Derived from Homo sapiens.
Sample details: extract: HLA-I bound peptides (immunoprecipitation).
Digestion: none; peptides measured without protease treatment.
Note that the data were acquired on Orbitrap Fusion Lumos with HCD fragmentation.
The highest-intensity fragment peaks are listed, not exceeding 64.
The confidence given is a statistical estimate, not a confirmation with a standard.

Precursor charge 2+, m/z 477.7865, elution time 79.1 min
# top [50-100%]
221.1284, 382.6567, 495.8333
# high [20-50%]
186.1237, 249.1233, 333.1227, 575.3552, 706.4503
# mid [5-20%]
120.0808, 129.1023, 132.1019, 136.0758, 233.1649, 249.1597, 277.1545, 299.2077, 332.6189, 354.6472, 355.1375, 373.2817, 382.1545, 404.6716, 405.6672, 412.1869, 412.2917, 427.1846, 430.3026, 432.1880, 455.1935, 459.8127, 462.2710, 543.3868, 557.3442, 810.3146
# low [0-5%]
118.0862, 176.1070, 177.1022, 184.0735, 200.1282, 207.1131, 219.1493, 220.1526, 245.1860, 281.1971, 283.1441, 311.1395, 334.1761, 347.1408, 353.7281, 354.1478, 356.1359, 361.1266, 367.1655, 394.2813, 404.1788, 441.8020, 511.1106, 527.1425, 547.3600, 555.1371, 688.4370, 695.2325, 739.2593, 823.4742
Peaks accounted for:
mz,ion
132.1019,y1
245.1860,y2
373.2817,y3
430.3026,y4
543.3868,y5
706.4503,y6
353.7281,y6^2
249.1233,b2
412.1869,b3
823.4742,b7
412.2917,y4-18
221.1284,a2
299.2077,internal-IGK
334.1761,internal-YIG
462.2710,internal-YIGK
120.0808,imm(F)
136.0758,imm(Y)
Proposed peptide: TFYIGKLI
ID confidence: 0.99
Other candidates: none close
Elemental formula: C48H75N9O11 | Monoisotopic mass: 953.5586 Da | Precursor error: -0.2 ppm | Bonds covered: 6 of 7 | Protein's organism: Homo sapiens | Precursor neutral mass: 953.558 Da | Stretches of unproven order: T1-F2